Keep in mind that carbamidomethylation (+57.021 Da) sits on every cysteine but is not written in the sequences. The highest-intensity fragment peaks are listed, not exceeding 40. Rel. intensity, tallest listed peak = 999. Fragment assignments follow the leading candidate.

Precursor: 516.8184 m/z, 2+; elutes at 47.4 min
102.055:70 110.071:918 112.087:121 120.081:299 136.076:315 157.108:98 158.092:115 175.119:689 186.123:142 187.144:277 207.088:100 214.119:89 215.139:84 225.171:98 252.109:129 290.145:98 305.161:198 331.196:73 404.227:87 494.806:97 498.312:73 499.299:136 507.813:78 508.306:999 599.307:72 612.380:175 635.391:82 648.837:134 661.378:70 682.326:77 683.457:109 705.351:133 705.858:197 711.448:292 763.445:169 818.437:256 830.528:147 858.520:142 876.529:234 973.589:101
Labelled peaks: 175.119 = y1, 635.391 = y5, 763.445 = y6, 876.529 = y7, 499.299 = b4, 612.380 = b5, 711.448 = b6, 858.520 = b7, 157.108 = y1-H2O, 158.092 = y1-NH3, 305.161 = y2-NH3, 404.227 = y3-NH3, 683.457 = a6, 830.528 = a7, 507.813 = parent-H2O(2+), 508.306 = parent-NH3(2+), 187.144 = int. TI-CO, 215.139 = int. TI, 112.087 = immonium R-NH3, 120.081 = immonium F
Peptide matches:
* RLQTIVFR	99%
PTMs: none | Elemental formula: C47H81N15O11 | Theoretical neutral mass: 1031.6240 Da | Intensity explained: 58% | Cleavages seen: 7 of 7 | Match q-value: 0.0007

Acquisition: Experimental condition: organism: Blastocrithidia nonstop; strain: p57; material: cells; extract: tryptic peptides (FASP). Digestion protease: trypsin. Setup: LTQ Orbitrap Elite, HCD.